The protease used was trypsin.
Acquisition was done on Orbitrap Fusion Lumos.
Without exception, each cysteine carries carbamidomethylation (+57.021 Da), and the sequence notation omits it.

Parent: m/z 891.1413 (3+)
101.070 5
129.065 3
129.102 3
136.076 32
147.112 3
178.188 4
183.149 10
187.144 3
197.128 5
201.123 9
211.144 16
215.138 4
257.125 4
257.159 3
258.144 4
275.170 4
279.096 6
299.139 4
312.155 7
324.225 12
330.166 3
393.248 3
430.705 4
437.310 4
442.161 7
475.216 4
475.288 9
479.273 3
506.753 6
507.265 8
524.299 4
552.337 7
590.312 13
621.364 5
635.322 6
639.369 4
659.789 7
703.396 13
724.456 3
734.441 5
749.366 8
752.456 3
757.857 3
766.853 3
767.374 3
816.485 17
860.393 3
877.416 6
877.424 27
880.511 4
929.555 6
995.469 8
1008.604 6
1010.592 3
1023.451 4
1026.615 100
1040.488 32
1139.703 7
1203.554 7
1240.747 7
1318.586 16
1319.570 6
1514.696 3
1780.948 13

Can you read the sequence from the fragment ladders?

Precursor m/z 891.1413 at 3+ works out to 2670.402 Da neutral mass.

y ions, from the C-terminus, starting at water plus a proton (19.018):
y1 147.112: +128.094 = K
y2 275.170: +128.058 = Q
y4 475.288: +200.118 = possibly L/I + S, or T + V (order not shown)
y5 590.312: +115.024 = D
y6 703.396: +113.084 = L/I
y7 816.485: +113.089 = L/I
y8 929.555: +113.070 = L/I
y9 1026.615: +97.060 = P
y10 1139.703: +113.088 = L/I
y11 1240.747: +101.044 = T
End of the y ladder to MH+: 1430.66 = an unread stretch

b-ion ladder, read starting at the N-terminus, from a single proton (1.007):
b(n) 129.065: +128.058 = possibly Q, or A + G (order not shown)
b(n) 257.125: +128.060 = Q
b(n) 507.265: +250.140 = possibly H + L/I (order not shown)
b(n) 635.322: +128.057 = Q
b(n) 749.366: +114.044 = N
b(n) 877.424: +128.058 = Q
b(n) 1040.488: +163.064 = Y
b(n) 1203.554: +163.066 = Y
b(n) 1318.586: +115.032 = D

Given the precursor mass, the b ion at 1318.586 and the y ion at 1240.747 break bonds that are 113.08 apart: L/I

Partial sequence: <128.058>Q<250.140>QNQYYDLTLPLLLD<200.118>QK. I and L are not distinguished.

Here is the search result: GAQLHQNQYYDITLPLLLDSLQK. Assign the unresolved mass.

- GA: calculated 128.059, observed 128.058
- LH: calculated 250.143, observed 250.140
- SL: calculated 200.116, observed 200.118
Whole peptide: calculated 2670.402 Da, measured 2670.402.

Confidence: 0.99
Explained peaks:
* 147.112 = y_1
* 275.170 = y_2
* 475.288 = y_4
* 590.312 = y_5
* 703.396 = y_6
* 816.485 = y_7
* 929.555 = y_8
* 1026.615 = y_9
* 1139.703 = y_10
* 1240.747 = y_11
* 129.065 = b_2
* 257.125 = b_3
* 507.265 = b_5
* 635.322 = b_6
* 749.366 = b_7
* 877.424 = b_8
* 1040.488 = b_9
* 1203.554 = b_10
* 1318.586 = b_11
* 659.789 = b_11(2+)
* 766.853 = b_13(2+)
* 129.102 = y_1-18
* 257.159 = y_2-18
* 258.144 = y_2-17
* 1008.604 = y_9-18
* 860.393 = b_8-17
* 430.705 = b_8-17(2+)
* 1023.451 = b_9-17
* 1514.696 = b_13-18
* 757.857 = b_13-18(2+)
* 101.070 = a_2
* 479.273 = a_5
* 183.149 = internal LP-28
* 187.144 = internal IT-28
* 197.128 = internal IT-18
* 201.123 = internal SL
* 211.144 = internal LP
* 215.138 = internal IT
* 279.096 = internal YD
* 312.155 = internal DIT-18
* 324.225 = internal LPL
* 330.166 = internal DIT
* 437.310 = internal LPLL
* 442.161 = internal YYD
* 552.337 = internal PLLLD
* 639.369 = internal PLLLDS
* 136.076 = immonium Y